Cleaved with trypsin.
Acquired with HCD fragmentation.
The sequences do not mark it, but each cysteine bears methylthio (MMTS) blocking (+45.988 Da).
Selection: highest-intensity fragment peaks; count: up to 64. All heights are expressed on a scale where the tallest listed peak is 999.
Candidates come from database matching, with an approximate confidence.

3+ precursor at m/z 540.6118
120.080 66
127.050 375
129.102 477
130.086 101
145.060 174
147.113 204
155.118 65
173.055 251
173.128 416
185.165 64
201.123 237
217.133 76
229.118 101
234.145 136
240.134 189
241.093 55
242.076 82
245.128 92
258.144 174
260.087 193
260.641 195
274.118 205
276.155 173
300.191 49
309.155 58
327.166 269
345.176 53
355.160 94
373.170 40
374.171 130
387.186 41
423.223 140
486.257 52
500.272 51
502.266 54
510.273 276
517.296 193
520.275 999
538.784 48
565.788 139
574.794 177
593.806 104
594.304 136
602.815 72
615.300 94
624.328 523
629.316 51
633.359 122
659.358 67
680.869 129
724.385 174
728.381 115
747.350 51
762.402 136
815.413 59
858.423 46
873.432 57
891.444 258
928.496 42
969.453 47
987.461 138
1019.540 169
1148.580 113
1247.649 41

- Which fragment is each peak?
  y1 +K (147.113), y2 +E (276.155), y3 +F (423.223), y4 +P (520.275), y4^2 (260.641), y5 +I (633.359), y6 +E (762.402), y7 +E (891.444), y8 +K (1019.540), y8^2 (510.273), y9 +E (1148.580), y9^2 (574.794), y10 +V (1247.649), y10^2 (624.328), y11^2 +I (680.869), y12^2 +S (724.385), b2 +GD (173.055), b3 +S (260.087), b4 +I (373.170), b8 (858.423), b9 +E (987.461), y1-18 (129.102), y1-17 (130.086), y2-18 (258.144), y4-18 (502.266), y7-18 (873.432), y9-18^2 (565.788), b3-18 (242.076), b4-18 (355.160), b9-18 (969.453), a2 (145.060), a4 (345.176), internal-SI-28 (173.128), internal-SI (201.123), internal-PF-28 (217.133), internal-VE (229.118), internal-PF (245.128), internal-SIV (300.191), internal-PFE (374.171), internal-EKE (387.186), internal-VEKE (486.257), internal-KEEI (500.272), Imm-F (120.080)

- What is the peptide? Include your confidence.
  GDSIVEKEEIPFEK - 99%

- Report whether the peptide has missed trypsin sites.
  1 in total, after K7.

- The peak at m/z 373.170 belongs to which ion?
  The annotation at m/z 373.170 is b4, which stands for the first 4 residues (GDSI), charge 1+.

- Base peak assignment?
  The peak at m/z 520.275 belongs to y4, i.e. the last 4 residues (PFEK), charge 1+.